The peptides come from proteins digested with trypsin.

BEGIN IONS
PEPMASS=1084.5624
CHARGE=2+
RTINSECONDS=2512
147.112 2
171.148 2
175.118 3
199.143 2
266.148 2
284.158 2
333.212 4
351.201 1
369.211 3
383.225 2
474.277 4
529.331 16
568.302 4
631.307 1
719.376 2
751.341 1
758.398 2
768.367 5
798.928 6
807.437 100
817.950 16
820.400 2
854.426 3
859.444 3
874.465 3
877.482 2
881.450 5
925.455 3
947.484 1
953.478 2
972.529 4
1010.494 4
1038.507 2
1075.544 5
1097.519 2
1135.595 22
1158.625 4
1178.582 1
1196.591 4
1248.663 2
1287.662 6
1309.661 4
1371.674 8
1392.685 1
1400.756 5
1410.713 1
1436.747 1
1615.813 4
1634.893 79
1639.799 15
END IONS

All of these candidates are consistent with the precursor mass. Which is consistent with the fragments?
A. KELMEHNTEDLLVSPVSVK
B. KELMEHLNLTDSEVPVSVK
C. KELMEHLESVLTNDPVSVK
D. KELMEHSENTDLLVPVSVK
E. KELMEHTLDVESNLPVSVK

C fits best. Series b and y, matched ions: 8 for A, 10 for B, 19 for C, 8 for D and 11 for E.

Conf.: firm, 99%
Labelled peaks: 147.11 y1 | 266.15 int PVS-H2O | 284.16 int PVS | 333.21 y3 | 383.23 int PVSV | 529.33 y5 | 631.31 b5 | 751.34 b6-NH3 | 758.40 y7 | 768.37 b6 | 820.40 b14^2 | 859.44 y8 | 881.45 b7 | 947.48 y17-NH3^2 | 972.53 y9 | 1010.49 b8 | 1075.54 precursor-H2O^2 | 1097.52 b9 | 1158.63 y11 | 1178.58 b10-H2O | 1196.59 b10 | 1287.66 y12 | 1309.66 b11 | 1400.76 y13 | 1410.71 b12 | 1639.80 b14